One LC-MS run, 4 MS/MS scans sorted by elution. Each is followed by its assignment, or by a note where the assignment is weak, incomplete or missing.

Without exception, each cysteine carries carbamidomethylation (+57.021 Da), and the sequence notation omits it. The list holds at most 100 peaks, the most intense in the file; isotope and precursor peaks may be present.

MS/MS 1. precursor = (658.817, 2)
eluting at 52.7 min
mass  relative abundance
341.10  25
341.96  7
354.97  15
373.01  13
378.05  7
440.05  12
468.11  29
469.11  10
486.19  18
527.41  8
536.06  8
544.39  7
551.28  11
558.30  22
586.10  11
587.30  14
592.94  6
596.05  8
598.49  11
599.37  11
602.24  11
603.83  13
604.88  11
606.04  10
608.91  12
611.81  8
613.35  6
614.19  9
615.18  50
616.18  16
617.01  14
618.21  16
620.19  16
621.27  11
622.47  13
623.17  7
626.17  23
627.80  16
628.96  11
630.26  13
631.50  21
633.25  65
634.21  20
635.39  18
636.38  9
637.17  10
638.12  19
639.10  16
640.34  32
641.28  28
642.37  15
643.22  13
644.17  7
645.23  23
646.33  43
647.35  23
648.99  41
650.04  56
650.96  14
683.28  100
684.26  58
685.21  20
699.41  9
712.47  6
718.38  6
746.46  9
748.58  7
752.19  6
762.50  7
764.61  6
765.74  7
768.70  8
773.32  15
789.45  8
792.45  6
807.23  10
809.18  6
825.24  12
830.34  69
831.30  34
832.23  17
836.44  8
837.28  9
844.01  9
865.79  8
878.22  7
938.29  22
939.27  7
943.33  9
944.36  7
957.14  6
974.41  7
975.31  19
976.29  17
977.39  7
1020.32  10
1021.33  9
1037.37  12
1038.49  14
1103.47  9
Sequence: EDQIFPMNPPK with an M+1 precursor
Conf.: leaning
Other contenders: EDQIFPMN[+0.9840]PPK, doubtful
The 1 Da shift has two readings: isotope or deamidation.
Ion assignments (first sequence): y3 (341.10), b3-H2O (354.97), b3 (373.01), b4-H2O (468.11), b4 (486.19), b5-H2O (615.18), b5 (633.25), b5 M+1 (634.21), parent-H2O 2+ (648.99), y6 (683.28), y6 M+1 (684.26), y7 (830.34), y7 M+1 (831.30), b8 (975.31)

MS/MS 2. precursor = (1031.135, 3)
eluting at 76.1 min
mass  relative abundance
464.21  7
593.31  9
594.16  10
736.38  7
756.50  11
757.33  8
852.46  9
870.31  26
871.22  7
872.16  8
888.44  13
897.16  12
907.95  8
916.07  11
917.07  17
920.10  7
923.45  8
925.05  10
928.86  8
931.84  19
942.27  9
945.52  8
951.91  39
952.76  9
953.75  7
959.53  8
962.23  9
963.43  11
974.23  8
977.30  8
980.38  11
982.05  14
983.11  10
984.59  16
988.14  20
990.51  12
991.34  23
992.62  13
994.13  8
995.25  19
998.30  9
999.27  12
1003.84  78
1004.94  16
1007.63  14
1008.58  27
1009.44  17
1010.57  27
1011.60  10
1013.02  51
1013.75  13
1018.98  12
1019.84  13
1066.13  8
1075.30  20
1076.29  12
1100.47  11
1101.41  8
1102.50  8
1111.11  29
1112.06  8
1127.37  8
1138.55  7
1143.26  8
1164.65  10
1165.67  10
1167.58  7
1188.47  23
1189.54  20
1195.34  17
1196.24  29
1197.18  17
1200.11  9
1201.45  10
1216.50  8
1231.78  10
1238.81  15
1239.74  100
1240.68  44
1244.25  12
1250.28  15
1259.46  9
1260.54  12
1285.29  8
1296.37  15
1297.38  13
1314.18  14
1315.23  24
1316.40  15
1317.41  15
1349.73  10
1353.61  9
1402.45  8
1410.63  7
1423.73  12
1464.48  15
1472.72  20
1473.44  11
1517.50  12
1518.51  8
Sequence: M[+15.9949]KEEEVEALLAGQEDSN[+0.9840]GCINYEAFVK with an M+1 precursor
Conf.: leaning
Other contenders: M[+15.9949]KEEEVEALLAGQEDSNGCIN[+0.9840]YEAFVK with an M+1 precursor, doubtful
Ion assignments (first sequence): y4 (464.21), y5 (593.31), y7 (870.31), y7 M+1 (871.22), y17 2+ (951.91), b8 (962.23), b18 2+ (974.23), y18 2+ (1008.58), b9 (1075.30), b9 M+1 (1076.29), y20 2+ (1100.47), b20 2+ (1111.11), y9 (1143.26), b10 (1188.47), b10 M+1 (1189.54), b11 (1259.46), b23 2+ (1314.18), b24 2+ (1349.73), y12 (1402.45), y13 (1517.50), y13 M+1 (1518.51)

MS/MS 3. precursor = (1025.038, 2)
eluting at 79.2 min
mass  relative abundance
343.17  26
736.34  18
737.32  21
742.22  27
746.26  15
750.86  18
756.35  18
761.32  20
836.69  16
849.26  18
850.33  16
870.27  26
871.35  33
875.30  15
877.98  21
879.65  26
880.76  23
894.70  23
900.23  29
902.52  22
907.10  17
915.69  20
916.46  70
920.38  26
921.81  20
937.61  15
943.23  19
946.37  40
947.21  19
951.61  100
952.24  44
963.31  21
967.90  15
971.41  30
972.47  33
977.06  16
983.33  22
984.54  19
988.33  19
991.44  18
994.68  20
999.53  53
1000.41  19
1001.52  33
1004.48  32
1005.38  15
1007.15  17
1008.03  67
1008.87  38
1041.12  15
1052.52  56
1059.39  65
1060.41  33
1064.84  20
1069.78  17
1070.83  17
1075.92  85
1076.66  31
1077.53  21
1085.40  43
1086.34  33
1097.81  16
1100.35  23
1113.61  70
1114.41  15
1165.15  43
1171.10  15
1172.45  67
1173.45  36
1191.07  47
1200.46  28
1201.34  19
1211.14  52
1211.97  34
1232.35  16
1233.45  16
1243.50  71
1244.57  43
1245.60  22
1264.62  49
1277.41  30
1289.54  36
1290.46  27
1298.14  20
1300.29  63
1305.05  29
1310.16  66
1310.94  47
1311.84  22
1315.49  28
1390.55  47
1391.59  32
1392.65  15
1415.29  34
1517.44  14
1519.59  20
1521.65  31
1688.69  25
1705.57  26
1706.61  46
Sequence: FLLGNLTGFNPETDSVPVK with an M+1 precursor
Conf.: leaning
Ion assignments: y3 (343.17), y17 2+ (894.70), y9 (971.41), y10 (1085.40), y10 M+1 (1086.34), y12 (1289.54), y12 M+1 (1290.46), y13 (1390.55), y13 M+1 (1391.59), b14 (1519.59)

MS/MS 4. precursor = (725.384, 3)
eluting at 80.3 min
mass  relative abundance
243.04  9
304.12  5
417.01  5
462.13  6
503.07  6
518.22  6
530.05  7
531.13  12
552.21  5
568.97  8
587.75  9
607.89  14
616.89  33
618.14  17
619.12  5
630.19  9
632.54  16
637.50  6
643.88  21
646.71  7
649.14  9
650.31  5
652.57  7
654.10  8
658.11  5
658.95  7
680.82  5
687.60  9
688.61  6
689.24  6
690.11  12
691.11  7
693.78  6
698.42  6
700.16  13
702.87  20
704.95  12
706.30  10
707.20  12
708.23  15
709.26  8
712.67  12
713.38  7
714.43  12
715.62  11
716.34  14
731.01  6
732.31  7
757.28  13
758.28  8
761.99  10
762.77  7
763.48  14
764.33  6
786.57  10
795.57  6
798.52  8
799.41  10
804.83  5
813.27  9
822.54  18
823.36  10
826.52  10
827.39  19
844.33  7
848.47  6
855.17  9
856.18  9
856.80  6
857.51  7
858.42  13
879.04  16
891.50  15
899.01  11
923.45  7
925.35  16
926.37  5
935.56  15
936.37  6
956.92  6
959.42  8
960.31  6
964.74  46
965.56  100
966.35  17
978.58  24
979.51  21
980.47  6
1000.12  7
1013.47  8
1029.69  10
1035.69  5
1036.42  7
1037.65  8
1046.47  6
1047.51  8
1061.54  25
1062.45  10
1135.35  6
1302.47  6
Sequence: KDFASVLTN[+0.9840]ASPQAVNLLER
Conf.: tentative
Other contenders: KDFASVLTNASPQ[+0.9840]AVNLLER, doubtful; KDFASVLTNASPQAVNLLER with an M+1 precursor, doubtful
Ion assignments (first sequence): y2 (304.12), b4 (462.13), b12-H2O 2+ (607.89), b12 2+ (616.89), b13 2+ (680.82), b14 2+ (716.34), b9-H2O (959.42), b9-H2O M+1 (960.31), y18 2+ (965.56)

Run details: Digestion of the proteins employed trypsin. Fragmentation by CID. Low-resolution MS/MS; allow 0.5 m/z on fragment masses.